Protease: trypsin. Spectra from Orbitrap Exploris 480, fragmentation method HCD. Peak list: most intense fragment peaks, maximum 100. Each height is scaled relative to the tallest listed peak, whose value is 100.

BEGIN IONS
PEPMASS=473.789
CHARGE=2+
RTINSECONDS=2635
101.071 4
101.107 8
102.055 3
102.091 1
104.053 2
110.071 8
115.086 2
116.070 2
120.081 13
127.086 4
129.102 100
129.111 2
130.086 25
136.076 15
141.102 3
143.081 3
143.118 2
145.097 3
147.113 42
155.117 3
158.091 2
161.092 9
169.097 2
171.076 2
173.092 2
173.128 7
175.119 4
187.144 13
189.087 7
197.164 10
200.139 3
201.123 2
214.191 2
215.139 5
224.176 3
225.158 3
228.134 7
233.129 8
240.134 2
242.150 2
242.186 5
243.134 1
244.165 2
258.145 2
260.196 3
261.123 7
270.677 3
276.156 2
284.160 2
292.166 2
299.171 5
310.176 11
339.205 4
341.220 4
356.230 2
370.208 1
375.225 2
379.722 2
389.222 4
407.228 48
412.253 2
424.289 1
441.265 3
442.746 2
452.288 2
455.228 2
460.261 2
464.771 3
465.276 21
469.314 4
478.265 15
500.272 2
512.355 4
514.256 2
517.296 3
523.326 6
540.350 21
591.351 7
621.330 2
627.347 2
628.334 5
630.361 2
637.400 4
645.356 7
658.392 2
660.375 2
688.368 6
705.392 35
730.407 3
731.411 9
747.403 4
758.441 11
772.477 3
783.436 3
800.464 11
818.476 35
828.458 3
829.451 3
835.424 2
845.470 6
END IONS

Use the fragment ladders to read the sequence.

Charge 2+ and m/z 473.789 put the neutral mass of the precursor at 945.563 Da.

y series (read from the C-terminus; start 19.018, water plus a proton):
y1 147.113: +128.095 = K
y2 310.176: +163.063 = Y
y3 407.228: +97.052 = P
y4 478.265: +71.037 = A
y5 591.351: +113.086 = L/I
y6 705.392: +114.041 = N
y7 818.476: +113.084 = L/I
The last y ion falls 128.09 short of MH+, which corresponds to K

Starting from a proton (1.007), the b series reads from the N-terminus:
b2 242.186: +241.179 = perhaps K + L/I (order unknown)
b3 356.230: +114.044 = N
b4 469.314: +113.084 = L/I
b5 540.350: +71.036 = A
b6 637.400: +97.050 = P
b7 800.464: +163.064 = Y
Subtract the last b ion from the whole peptide (MH+, less water): 128.10 = K

KLNLAPYK is the matched peptide, and its calculated mass is 945.565 Da. The masses do not tell L from I, so that choice is not read from the ladders.

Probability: 99%
Fragment annotation:
a1: 101.107
y1-18: 129.102
y1-17: 130.086
imm Y: 136.076
AP-28 internal: 141.102
y1: 147.113
AP internal: 169.097
LN-28 internal: 200.139
a2: 214.191
b2-18: 224.176
b2-17: 225.158
LN internal: 228.134
PY-28 internal: 233.129
b2: 242.186
PY internal: 261.123
b5^2+: 270.677
y2-18: 292.166
NLA internal: 299.171
y2: 310.176
b3-17: 339.205
LNL internal: 341.220
b3: 356.230
y3: 407.228
LNLA internal: 412.253
b4-17: 452.288
p-17^2+: 465.276
b4: 469.314
y4: 478.265
a5: 512.355
b5-17: 523.326
b5: 540.350
y5: 591.351
b6: 637.400
y6-17: 688.368
y6: 705.392
b7-17: 783.436
b7: 800.464
y7: 818.476
Probable second peptide in the scan: TSLQQLEK (2+, m/z 473.76): b2 189.087, y2 276.156, y4 517.296, y5 645.356, y6 758.441, y7 845.470